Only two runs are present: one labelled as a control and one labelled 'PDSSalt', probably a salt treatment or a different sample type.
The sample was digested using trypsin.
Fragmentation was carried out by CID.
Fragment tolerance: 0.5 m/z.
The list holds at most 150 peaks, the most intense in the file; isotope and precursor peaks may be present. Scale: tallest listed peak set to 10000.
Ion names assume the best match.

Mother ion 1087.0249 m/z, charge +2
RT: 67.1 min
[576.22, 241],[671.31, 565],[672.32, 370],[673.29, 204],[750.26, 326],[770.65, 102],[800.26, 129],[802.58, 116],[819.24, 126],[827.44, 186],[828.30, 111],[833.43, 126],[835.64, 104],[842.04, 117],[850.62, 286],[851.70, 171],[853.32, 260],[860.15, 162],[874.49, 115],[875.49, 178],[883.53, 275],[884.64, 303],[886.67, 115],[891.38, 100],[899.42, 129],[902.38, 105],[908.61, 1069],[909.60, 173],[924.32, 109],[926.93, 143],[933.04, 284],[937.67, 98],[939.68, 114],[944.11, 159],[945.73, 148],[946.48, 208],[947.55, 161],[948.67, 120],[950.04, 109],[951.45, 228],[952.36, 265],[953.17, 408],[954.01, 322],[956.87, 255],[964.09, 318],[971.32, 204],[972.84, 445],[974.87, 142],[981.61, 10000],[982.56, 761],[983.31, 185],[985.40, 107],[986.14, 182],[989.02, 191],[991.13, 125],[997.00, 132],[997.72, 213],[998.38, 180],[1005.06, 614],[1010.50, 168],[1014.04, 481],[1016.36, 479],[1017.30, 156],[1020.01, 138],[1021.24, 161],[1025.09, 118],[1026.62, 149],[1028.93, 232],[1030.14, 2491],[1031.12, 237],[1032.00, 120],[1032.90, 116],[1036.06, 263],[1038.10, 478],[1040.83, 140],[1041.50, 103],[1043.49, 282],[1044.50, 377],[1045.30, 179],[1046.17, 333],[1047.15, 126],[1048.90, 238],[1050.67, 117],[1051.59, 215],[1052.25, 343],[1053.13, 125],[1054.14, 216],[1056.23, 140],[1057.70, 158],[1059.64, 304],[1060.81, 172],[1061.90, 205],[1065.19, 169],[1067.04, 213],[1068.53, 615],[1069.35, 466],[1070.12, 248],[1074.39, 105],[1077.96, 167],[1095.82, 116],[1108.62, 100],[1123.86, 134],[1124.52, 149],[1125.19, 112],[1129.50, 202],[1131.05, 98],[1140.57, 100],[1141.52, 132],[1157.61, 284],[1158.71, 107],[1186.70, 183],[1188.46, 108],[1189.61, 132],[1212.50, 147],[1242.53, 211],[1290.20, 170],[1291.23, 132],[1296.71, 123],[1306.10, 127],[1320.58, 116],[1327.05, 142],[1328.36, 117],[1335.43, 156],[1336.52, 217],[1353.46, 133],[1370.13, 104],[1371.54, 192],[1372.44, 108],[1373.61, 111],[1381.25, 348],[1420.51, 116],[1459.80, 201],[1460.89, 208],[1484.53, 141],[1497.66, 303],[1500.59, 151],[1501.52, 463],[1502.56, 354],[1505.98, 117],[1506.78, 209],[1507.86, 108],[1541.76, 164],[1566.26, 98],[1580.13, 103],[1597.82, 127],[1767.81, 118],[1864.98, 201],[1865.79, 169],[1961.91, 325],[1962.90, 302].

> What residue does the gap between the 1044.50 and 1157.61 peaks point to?
The spacing comes out at 113.11. That corresponds to leucine or isoleucine (L/I), residue mass 113.08.

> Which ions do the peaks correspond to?
981.61 is y(17)++ | 1030.14 is y(18)++ | 671.31 is b(7)-H2O | 1016.36 is y(8) | 1044.50 is b(10) | 1961.91 is y(17) | 884.64 is y(15)++ | 1962.90 is y(17) isotope | 933.04 is y(16)++ | 1157.61 is b(11) | 853.32 is y(7) | 576.22 is y(5) | 1242.53 is y(10) | 1129.50 is y(9) | 1864.98 is y(16) | 1045.30 is b(10) isotope | 1865.79 is y(16) isotope | 1017.30 is y(8) isotope | 1158.71 is b(11) isotope

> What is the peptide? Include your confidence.
NPPPPEGIEIIYNYGKEDQ
Confidence: 0.99